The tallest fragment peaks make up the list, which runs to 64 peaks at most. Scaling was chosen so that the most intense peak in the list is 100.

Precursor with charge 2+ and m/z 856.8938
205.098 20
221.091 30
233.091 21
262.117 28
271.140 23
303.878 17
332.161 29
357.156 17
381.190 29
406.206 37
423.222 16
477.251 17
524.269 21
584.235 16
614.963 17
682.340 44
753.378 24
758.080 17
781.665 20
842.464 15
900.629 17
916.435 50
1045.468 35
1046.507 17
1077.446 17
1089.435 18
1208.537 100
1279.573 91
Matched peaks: 423.222 -> y3; 524.269 -> y4; 682.340 -> y6; 753.378 -> y7; 916.435 -> y8; 1045.468 -> y9; 1208.537 -> y10; 1279.573 -> y11; 271.140 -> b4; 221.091 -> int GY
Ranked matches:
1. GGVGYAYEYAGTTFEK (confident)
Calculated mass: 1711.7730 Da; Intensity explained: 54%; Bonds covered: 9 of 15; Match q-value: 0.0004; Neutral mass: 1711.773 Da; Stretches of unproven order: G1-G4, G11-T12, F14-K16

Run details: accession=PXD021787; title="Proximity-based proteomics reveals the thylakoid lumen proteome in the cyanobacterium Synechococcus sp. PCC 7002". The study's record names Synechococcus sp. and Picosynechococcus sp. PCC 7002. Recorded for this sample: strain: PCC 7002; material: cells; medium: A+ medium, 37 °C, continuous light; treatment: biotin-phenol 2.5 mM 30 min then H2O2 10 mM 1 min (APEX2 labelling); extract: streptavidin enrichment of biotinylated proteins, on-bead trypsin digest. Enzyme: trypsin. Instrument of acquisition: Q Exactive HF-X. The peak lists were processed by MaxQuant, which moves fragments of known charge to their 1+ m/z.